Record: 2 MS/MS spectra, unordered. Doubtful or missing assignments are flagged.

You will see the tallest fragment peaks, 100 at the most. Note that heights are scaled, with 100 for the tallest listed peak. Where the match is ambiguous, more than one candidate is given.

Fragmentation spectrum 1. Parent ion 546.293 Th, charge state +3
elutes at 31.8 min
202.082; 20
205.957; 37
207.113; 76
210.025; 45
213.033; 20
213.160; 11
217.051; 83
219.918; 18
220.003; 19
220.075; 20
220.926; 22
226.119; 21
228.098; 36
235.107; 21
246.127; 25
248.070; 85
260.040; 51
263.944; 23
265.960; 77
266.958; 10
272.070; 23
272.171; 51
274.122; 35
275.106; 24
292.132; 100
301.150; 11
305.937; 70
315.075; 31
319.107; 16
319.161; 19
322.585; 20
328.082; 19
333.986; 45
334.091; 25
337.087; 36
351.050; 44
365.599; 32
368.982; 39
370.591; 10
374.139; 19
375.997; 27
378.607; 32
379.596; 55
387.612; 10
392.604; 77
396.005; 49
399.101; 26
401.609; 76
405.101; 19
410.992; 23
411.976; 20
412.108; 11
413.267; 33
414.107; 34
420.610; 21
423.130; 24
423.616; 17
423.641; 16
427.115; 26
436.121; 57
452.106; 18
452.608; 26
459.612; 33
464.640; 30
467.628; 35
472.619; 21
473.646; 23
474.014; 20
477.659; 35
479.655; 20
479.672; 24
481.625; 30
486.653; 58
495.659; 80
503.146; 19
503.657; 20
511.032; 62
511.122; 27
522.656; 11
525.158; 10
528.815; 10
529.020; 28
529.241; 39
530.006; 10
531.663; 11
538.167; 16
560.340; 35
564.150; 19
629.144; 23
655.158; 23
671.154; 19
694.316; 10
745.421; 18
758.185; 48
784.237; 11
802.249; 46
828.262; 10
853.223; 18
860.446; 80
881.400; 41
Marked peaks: no ion series assigned
Suggested sequence: QEETIDKLYVHMK with an M+3 precursor
Confidence: about even

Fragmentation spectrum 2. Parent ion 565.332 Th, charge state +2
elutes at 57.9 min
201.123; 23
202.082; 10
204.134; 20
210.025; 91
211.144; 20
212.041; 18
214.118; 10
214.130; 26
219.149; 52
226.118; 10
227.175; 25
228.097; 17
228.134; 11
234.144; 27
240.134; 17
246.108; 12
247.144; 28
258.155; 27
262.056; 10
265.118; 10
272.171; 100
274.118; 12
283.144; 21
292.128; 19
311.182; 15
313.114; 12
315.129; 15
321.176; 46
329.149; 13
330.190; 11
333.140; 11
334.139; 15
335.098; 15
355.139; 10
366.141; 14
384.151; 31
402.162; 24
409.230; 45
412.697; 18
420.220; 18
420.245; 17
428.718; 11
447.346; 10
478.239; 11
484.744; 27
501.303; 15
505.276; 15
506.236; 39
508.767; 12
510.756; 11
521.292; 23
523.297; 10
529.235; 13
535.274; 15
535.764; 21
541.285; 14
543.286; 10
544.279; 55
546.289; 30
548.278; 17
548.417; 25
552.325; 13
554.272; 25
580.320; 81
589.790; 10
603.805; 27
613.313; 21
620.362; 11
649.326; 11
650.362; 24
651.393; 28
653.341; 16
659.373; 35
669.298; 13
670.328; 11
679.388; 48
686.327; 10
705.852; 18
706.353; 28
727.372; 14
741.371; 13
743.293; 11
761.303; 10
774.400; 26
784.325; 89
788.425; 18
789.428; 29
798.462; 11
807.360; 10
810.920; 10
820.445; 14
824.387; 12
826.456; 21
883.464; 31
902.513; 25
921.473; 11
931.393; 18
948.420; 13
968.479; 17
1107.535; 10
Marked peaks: no ion series assigned
Suggested sequence: unknown

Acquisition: organism=Mus musculus. The study tests whether endogenous VGLL3 interacts with DDX5 in mouse cardiac myofibroblasts. VGLL3 was immunoprecipitated with a custom anti-VGLL3 antibody or control IgG from cells treated with control siRNA or Vgll3 siRNA, and VGLL3 and DDX5 peptides were quantified by parallel reaction monitoring. Conditions of this sample: material: cardiac myofibroblasts; genotype: Vgll3 knockdown (siRNA); treatment: control IgG immunoprecipitation; extract: immunoprecipitate, on-bead tryptic digest; method: nanoLC-MS/MS parallel reaction monitoring. The protease here was trypsin. Fragmentation was done with HCD.